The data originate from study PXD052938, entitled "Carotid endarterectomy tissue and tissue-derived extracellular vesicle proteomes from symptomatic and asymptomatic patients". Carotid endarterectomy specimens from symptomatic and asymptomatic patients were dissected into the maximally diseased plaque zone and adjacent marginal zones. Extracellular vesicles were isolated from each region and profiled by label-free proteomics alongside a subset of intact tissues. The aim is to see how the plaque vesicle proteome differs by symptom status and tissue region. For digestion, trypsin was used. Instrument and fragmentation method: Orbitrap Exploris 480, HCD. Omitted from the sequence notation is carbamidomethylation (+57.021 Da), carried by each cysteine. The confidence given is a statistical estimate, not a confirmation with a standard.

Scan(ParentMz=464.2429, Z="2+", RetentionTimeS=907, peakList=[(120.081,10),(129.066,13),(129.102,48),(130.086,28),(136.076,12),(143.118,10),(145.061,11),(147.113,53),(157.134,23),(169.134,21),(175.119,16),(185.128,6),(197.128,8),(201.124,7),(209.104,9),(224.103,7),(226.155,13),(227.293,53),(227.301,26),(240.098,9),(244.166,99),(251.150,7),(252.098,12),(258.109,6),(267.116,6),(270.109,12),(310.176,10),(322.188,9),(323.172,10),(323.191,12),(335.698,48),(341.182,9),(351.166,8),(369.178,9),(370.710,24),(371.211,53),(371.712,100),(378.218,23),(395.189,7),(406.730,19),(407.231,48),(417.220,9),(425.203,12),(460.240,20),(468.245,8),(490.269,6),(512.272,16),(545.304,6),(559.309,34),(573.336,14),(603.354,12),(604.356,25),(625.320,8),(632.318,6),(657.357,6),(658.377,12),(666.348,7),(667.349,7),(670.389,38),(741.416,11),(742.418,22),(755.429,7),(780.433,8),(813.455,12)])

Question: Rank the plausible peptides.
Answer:
1) DGPVVTDPK | confident, 99%

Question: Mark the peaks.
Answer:
129.10	y1-18
130.09	y1-17
145.06	a2
147.11	y1
226.16	y2-18
244.17	y2
252.10	b3-18
270.11	b3
341.18	y3-18
351.17	b4-18
369.18	b4
378.22	y7^2
406.73	y8^2
460.24	y4
468.25	b5
512.27	int. PVVTD
559.31	y5
658.38	y6
755.43	y7

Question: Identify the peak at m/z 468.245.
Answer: m/z: 468.245 | Ion: b5 | Description: the first 5 residues (DGPVV), charge 1+

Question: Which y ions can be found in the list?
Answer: y1, y2, y4, y5, y6, y7 and y8.

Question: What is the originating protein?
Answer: Rho GDP-dissociation inhibitor 2 (ARHGDIB, P52566), residues 55 to 63.

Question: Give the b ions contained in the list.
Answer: b3, b4 and b5.